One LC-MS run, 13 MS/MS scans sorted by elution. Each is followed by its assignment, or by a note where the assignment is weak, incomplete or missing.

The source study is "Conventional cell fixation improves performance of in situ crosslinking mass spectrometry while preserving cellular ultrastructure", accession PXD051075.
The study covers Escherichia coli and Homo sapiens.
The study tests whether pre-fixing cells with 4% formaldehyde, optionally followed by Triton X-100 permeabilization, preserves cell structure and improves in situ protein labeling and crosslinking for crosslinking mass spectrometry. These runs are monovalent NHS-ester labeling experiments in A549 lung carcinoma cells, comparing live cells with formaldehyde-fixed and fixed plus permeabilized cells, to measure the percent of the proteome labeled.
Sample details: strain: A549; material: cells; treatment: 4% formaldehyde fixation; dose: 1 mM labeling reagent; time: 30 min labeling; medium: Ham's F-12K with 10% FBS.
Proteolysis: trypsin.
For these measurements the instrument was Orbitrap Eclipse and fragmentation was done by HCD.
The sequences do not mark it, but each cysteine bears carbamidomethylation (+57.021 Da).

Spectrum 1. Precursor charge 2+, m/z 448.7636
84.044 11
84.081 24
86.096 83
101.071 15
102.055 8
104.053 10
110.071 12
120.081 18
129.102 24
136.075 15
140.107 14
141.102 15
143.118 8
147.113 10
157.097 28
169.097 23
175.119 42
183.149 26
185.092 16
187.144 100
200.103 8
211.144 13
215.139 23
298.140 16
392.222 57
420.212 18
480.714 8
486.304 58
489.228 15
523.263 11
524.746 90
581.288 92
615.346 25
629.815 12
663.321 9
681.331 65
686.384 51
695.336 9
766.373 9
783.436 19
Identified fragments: 84.044 [immonium E-H2O] | 86.096 [immonium L/I] | 102.055 [immonium E] | 175.119 [y1] | 486.304 [y4] | 615.346 [y5]
Proposed peptide: K[Propionyl]PEITPR - uncertain, 55% or LPGAPISNK - outside chance, 10%

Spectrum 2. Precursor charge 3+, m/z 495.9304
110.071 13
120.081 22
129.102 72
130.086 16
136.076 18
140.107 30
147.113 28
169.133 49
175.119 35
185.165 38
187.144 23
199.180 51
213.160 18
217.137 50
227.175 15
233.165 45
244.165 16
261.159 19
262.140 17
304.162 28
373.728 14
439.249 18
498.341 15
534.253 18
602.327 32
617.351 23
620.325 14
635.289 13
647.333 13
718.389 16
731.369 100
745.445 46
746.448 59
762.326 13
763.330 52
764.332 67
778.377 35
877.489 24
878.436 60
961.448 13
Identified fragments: 129.102 [y1-H2O] | 130.086 [y1-NH3] | 147.113 [y1] | 620.325 [y5] | 961.448 [y8]
Proposed peptide: AK[Propionyl]GLVPEDDTKEK - uncertain, 40%

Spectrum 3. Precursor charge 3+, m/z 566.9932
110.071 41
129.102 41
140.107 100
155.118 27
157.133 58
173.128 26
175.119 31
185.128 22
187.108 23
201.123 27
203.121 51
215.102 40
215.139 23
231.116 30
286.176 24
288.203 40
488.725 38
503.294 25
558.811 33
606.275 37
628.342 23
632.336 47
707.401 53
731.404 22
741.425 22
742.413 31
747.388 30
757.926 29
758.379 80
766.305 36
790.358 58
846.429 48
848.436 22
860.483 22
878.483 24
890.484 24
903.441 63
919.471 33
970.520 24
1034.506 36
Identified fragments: 110.071 [immonium H] | 129.102 [y1-H2O] | 157.133 [a1] | 286.176 [b2] | 628.342 [y6] | 707.401 [y13²⁺] | 741.425 [y7] | 757.926 [y14²⁺] | 878.483 [y8]
Proposed peptide: K[Propionyl]TTLALHHLSSGHLK - outside chance, 35%

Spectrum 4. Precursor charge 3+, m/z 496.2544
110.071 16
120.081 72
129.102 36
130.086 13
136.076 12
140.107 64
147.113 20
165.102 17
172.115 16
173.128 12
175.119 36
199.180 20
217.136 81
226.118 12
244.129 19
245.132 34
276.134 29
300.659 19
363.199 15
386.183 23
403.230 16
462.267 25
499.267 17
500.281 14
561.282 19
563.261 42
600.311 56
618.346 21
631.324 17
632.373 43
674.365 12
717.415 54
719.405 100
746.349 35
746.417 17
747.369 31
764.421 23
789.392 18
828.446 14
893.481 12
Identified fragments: 110.071 [immonium H] | 120.081 [immonium F] | 175.119 [y1] | 386.183 [b3] | 403.230 [y3] | 499.267 [b4] | 563.261 [y4]
Proposed peptide: FTHIPSGK[Propionyl]CLDR - favoured, 75%

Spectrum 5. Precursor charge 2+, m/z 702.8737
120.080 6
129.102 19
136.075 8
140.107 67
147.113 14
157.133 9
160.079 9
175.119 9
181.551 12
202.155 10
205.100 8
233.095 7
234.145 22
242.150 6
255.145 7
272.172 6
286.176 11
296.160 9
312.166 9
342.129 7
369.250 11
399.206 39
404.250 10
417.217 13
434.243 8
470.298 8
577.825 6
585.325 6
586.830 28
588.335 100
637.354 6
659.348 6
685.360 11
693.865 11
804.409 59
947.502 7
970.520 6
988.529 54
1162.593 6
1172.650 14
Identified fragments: 129.102 [y1-H2O] | 147.113 [y1] | 205.100 [a2] | 233.095 [b2] | 234.145 [y2] | 286.176 [internal-TK[Propionyl]] | 369.250 [internal-K[Propionyl]K[Propionyl]] | 399.206 [b3-H2O] | 404.250 [y4] | 417.217 [b3] | 470.298 [internal-TK[Propionyl]K[Propionyl]] | 577.825 [y10-H2O²⁺] | 585.325 [internal-K[Propionyl]K[Propionyl]TD] | 586.830 [y10²⁺] | 588.335 [y6] | 637.354 [y11²⁺] | 685.360 [b5-NH3] | 693.865 [precursor-H2O²⁺] | 804.409 [y8] | 970.520 [y9-H2O] | 988.529 [y9] | 1172.650 [y10]
Proposed peptide: MTK[Propionyl]K[Propionyl]TDPSGLSK - probable, 90%
Elemental formula: C60H105N15O21S | Calculated mass: 1403.7330 Da | Cleavages seen: 8 of 11 | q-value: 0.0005 | Order not shown by the fragments: T5-D6, P7-S8, G9-L10

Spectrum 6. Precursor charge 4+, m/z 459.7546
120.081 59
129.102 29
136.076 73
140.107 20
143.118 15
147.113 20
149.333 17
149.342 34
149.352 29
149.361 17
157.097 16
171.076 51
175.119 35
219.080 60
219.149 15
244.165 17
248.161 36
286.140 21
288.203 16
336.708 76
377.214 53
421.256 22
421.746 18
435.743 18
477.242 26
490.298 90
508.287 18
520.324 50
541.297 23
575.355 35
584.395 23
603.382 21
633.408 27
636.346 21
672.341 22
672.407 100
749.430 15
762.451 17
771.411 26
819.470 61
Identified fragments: 120.081 [immonium F] | 175.119 [y1] | 377.214 [y3] | 435.743 [b8²⁺] | 490.298 [y4] | 603.382 [y5] | 771.411 [b7]
Proposed peptide: RKGTDVNVFN[Deamidated]TILTTR - probable, 85%
Elemental formula: C79H134N24O26 | Calculated mass: 1834.9901 Da | Cleavages seen: 6 of 15 | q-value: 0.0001 | Order not shown by the fragments: R1-N7, F9-T11

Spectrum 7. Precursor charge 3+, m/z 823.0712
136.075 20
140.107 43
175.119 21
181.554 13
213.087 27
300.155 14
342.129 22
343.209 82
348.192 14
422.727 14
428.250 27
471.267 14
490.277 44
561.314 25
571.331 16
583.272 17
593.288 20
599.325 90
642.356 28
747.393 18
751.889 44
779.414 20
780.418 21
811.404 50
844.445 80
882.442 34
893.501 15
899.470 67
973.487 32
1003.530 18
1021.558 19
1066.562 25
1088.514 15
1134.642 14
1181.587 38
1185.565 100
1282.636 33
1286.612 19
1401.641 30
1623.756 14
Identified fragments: 175.119 [y1] | 213.087 [internal-PD] | 300.155 [internal-K[Propionyl]D] | 342.129 [internal-PDE] | 343.209 [y3] | 422.727 [y7²⁺] | 471.267 [b5] | 490.277 [y4] | 561.314 [y5] | 571.331 [a6] | 583.272 [internal-PDAK[Propionyl]D] | 593.288 [y10²⁺] | 599.325 [b6] | 747.393 [y6] | 811.404 [b8] | 844.445 [y7] | 882.442 [b9] | 973.487 [y8] | 1066.562 [b10] | 1088.514 [y9] | 1181.587 [b11] | 1185.565 [y10] | 1282.636 [b12] | 1286.612 [y11] | 1401.641 [y12] | 1623.756 [b15]
Proposed peptide: RAAATQPDAK[Propionyl]DTPDEPWAFPAR - probable, 90%
Elemental formula: C109H163N31O35 | Calculated mass: 2466.1928 Da | Cleavages seen: 15 of 21 | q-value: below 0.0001 | Order not shown by the fragments: R1-T5, P7-D8, P20-A21

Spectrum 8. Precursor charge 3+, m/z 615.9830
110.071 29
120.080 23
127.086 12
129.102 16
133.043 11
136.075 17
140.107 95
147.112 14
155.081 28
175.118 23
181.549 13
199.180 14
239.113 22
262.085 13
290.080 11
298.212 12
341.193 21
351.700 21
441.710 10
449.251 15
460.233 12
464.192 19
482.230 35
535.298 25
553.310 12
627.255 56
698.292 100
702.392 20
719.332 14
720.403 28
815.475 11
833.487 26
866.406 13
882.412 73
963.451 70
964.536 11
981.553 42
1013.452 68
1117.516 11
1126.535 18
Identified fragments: 110.071 [immonium H] | 133.043 [immonium C(cam)] | 136.075 [immonium Y] | 175.118 [y1] | 239.113 [b2] | 262.085 [internal-CE-CO] | 290.080 [internal-CE] | 298.212 [internal-K[Propionyl]L] | 351.700 [b6-H2O²⁺] | 441.710 [y6²⁺] | 449.251 [b4] | 464.192 [y3] | 627.255 [y4] | 698.292 [y5] | 702.392 [b6-H2O] | 720.403 [b6] | 815.475 [b7-H2O] | 833.487 [b7] | 882.412 [y6] | 964.536 [b8] | 1013.452 [y7] | 1126.535 [y8]
Proposed peptide: HTPLSK[Propionyl]LMK[Propionyl]AYCER - probable, 90%
Elemental formula: C81H132N22O23S2 | Calculated mass: 1844.9277 Da | Cleavages seen: 9 of 13 | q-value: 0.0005 | Order not shown by the fragments: H1-T2, P3-L4, S5-K6, C12-E13

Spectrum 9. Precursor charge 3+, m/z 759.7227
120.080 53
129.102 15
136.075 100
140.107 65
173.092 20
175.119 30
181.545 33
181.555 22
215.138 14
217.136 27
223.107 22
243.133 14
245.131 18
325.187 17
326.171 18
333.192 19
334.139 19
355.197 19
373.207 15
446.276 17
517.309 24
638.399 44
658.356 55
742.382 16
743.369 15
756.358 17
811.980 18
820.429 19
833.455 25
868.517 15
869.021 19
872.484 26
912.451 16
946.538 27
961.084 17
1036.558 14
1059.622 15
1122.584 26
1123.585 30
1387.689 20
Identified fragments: 120.080 [immonium F] | 129.102 [y1-H2O] | 136.075 [immonium Y] | 173.092 [b2] | 326.171 [internal-PDL] | 333.192 [y2] | 334.139 [internal-FDA] | 355.197 [internal-SK[Propionyl]T-H2O] | 373.207 [internal-SK[Propionyl]T] | 446.276 [y3] | 658.356 [y5] | 742.382 [y6-NH3] | 820.429 [y13-H2O²⁺] | 872.484 [y7] | 1122.584 [y9] | 1123.585 [y9 13C]
Proposed peptide: ATFDAISK[Propionyl]TYSYLTPDLWK as its M+1 isotope - uncertain, 40%

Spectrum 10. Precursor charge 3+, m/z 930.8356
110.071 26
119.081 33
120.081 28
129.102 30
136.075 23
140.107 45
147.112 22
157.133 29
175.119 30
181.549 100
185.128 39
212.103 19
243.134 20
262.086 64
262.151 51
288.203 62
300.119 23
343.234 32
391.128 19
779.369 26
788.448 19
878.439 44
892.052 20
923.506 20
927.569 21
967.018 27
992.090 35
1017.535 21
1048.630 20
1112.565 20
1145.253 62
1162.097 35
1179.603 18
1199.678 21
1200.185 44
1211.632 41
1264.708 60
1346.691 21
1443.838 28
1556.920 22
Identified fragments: 120.081 [immonium F] | 129.102 [y1-H2O] | 147.112 [y1] | 262.086 [b2] | 391.128 [b3] | 1199.678 [y21²⁺] | 1200.185 [y21²⁺ 13C]
Proposed peptide: TCESDTLEALLLTASERPK[Propionyl]PLLFK as its M+2 isotope - outside chance, 25%

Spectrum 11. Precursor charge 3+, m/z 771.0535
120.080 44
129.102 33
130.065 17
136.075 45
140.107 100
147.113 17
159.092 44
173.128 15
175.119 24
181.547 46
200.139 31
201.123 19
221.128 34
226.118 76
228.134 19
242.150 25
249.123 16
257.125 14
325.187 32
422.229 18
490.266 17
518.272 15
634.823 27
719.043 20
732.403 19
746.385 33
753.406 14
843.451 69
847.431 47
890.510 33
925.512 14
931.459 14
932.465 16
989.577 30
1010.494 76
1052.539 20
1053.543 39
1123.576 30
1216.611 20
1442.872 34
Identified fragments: 120.080 [immonium F] | 129.102 [y1-H2O] | 136.075 [immonium Y] | 147.113 [y1] | 159.092 [immonium W] | 221.128 [a2] | 249.123 [b2] | 490.266 [b4] | 518.272 [y4] | 732.403 [y6] | 746.385 [b6] | 847.431 [y7] | 932.465 [b7] | 1010.494 [y8] | 1123.576 [y9]
Proposed peptide: TFGK[Propionyl]QQWQQLYDTLNAWK - probable, 90%
Elemental formula: C108H155N27O30 | Calculated mass: 2310.1433 Da | Cleavages seen: 10 of 17 | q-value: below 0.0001 | Order not shown by the fragments: T1-F2, G3-K4, T13-L14, N15-W17

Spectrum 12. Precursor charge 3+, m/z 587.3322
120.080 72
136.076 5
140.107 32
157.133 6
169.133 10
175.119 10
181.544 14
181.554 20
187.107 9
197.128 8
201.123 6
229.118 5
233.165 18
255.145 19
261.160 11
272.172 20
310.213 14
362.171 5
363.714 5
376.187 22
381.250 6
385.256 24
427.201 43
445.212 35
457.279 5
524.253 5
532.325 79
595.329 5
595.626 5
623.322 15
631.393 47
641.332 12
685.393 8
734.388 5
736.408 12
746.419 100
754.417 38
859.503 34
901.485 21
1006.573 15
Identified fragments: 120.080 [immonium F] | 169.133 [internal-PV-CO] | 175.119 [y1] | 197.128 [internal-PV] | 201.123 [internal-LD-CO] | 229.118 [internal-LD] | 233.165 [internal-IF-CO] | 255.145 [y2-NH3] | 261.160 [internal-IF] | 272.172 [y2] | 310.213 [internal-PVI] | 362.171 [internal-DVF] | 376.187 [internal-FLD] | 381.250 [internal-K[Propionyl]PV] | 385.256 [y3] | 427.201 [b3-H2O] | 445.212 [b3] | 457.279 [internal-PVIF] | 524.253 [b4-H2O] | 532.325 [y4] | 623.322 [b5-H2O] | 631.393 [y5] | 641.332 [b5] | 685.393 [internal-PVIFLD] | 736.408 [b6-H2O] | 746.419 [y6] | 754.417 [b6] | 859.503 [y7] | 901.485 [b7] | 1006.573 [y8]
Proposed peptide: EMK[Propionyl]PVIFLDVFLPR - favoured, 80%

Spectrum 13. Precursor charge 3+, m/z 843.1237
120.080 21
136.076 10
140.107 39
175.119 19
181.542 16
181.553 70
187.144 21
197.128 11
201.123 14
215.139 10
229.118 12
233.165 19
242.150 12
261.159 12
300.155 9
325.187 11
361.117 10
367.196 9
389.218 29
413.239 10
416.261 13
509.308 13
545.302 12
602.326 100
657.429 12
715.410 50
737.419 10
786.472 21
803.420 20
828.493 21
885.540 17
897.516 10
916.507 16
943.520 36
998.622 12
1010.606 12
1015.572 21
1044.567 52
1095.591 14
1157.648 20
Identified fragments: 120.080 [immonium F] | 175.119 [y1] | 187.144 [internal-LT-CO] | 197.128 [internal-PV] | 201.123 [internal-ID-CO] | 215.139 [internal-LT] | 229.118 [internal-ID] | 233.165 [a2] | 242.150 [internal-LQ] | 261.159 [b2] | 300.155 [internal-LGE] | 325.187 [internal-QPV] | 361.117 [internal-DMN] | 389.218 [b3] | 413.239 [internal-K[Propionyl]ID] | 416.261 [y3] | 509.308 [internal-PVQK[Propionyl]] | 545.302 [y4] | 602.326 [y5] | 715.410 [y6] | 737.419 [internal-PVQK[Propionyl]ID] | 828.493 [y7] | 897.516 [b7] | 943.520 [y8] | 1010.606 [b8] | 1044.567 [y9] | 1157.648 [y10]
Proposed peptide: FLQPVQK[Propionyl]IDMNLTDLLGELQR - probable, 90%
Elemental formula: C113H187N29O34S | Calculated mass: 2526.3516 Da | Cleavages seen: 13 of 20 | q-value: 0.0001 | Order not shown by the fragments: F1-L2, P4-K7, D9-N11, L19-Q20